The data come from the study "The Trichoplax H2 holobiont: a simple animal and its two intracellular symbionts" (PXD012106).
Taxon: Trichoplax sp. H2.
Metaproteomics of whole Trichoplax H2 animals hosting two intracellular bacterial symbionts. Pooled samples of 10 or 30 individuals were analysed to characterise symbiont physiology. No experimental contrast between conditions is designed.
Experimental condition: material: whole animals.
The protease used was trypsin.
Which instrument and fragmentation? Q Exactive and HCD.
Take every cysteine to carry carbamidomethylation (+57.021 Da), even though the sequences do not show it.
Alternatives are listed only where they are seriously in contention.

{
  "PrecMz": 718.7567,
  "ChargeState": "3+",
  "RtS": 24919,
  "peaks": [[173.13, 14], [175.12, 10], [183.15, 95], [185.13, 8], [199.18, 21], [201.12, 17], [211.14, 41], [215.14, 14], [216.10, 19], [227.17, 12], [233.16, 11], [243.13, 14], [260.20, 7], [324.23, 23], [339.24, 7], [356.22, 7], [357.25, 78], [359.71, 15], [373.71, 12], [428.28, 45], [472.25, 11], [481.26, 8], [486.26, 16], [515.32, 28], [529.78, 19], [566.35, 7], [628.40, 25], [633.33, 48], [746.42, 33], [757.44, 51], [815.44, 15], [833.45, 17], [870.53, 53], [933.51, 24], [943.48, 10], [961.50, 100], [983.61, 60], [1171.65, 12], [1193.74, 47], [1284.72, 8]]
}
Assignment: SREIFLSQPILLELSAPLK (prob. 99%)
PTMs: none
Elemental formula: C100H168N24O28
Intensity explained: 95%
Backbone bonds with an ion: 14 of 18
Source protein: Serine/threonine-protein phosphatase (TRIADDRAFT_27087, B3RZ51)
Protein positions: 40-58
Precursor neutral mass: 2153.248 Da
Stretches of unproven order: S1-I4, L18-K19
Fragment ions: 173.13 [LS-CO internal]; 183.15 [PI-CO internal]; 199.18 [IL-CO internal]; 201.12 [LS internal]; 211.14 [PI internal]; 215.14 [EI-CO internal]; 216.10 [SQ internal]; 227.17 [IL internal]; 243.13 [EI internal]; 260.20 [y2]; 324.23 [PIL internal]; 339.24 [y3-H2O]; 356.22 [LLE internal]; 357.25 [y3]; 373.71 [b6++]; 428.28 [y4]; 472.25 [b8-H2O++]; 481.26 [b8++]; 486.26 [b4]; 515.32 [y5]; 529.78 [b9++]; 566.35 [PILLE internal]; 628.40 [y6]; 633.33 [b5]; 746.42 [b6]; 757.44 [y7]; 815.44 [b7-H2O]; 833.45 [b7]; 870.53 [y8]; 933.51 [a8]; 961.50 [b8]; 983.61 [y9]; 1171.65 [b10]; 1193.74 [y11]; 1284.72 [b11]